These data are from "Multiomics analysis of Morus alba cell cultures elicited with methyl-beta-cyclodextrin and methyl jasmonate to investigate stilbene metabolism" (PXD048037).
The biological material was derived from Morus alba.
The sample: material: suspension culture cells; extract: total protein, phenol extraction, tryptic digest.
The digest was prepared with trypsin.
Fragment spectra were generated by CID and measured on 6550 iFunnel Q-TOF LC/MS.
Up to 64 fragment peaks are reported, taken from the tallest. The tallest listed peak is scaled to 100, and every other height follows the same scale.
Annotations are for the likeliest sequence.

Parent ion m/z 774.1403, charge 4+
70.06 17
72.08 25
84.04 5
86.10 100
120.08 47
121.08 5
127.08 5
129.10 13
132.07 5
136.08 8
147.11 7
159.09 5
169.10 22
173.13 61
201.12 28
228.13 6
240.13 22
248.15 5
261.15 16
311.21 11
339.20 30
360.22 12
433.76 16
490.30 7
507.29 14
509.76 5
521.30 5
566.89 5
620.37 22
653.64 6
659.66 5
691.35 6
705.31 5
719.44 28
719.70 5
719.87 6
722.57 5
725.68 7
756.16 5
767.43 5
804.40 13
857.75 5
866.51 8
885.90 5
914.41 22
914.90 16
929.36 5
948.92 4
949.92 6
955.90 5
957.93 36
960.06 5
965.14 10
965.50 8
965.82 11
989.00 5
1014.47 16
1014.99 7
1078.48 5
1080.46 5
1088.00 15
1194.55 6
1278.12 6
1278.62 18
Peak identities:
- y(1) +K, 147.11
- y(2) +N, 261.15
- y(7), 804.40
- y(9) 2+ +TL, 509.76
- y(16) 2+, 885.90
- y(17) 2+ +G, 914.41
- y(18) 2+ +S, 957.93
- y(19) 2+ +L, 1014.47
- y(20) 2+ +F, 1088.00
- y(24) 2+, 1278.12
- b(2) +TV, 201.12
- y(1)-H2O, 129.10
- y(18)-H2O 2+, 948.92
- b(6)-H2O, 521.30
- a(2), 173.13
- PA internal, 169.10
- PAA internal, 240.13
- VPAA internal, 339.20
- PAAVPA internal, 507.29
- Imm-P, 70.06
- Imm-V, 72.08
- Imm-E-H2O, 84.04
- Imm-L/I, 86.10
- Imm-F, 120.08
First choice: TVPAAVPAIVFLSGGQSEEEATLNLNAMNK with a sodium ion in place of a proton (+21.982 Da) (unlocalised)
ID confidence: weak, 40%
Next best: other (weak, 60%)
Precursor neutral mass: 3092.532 Da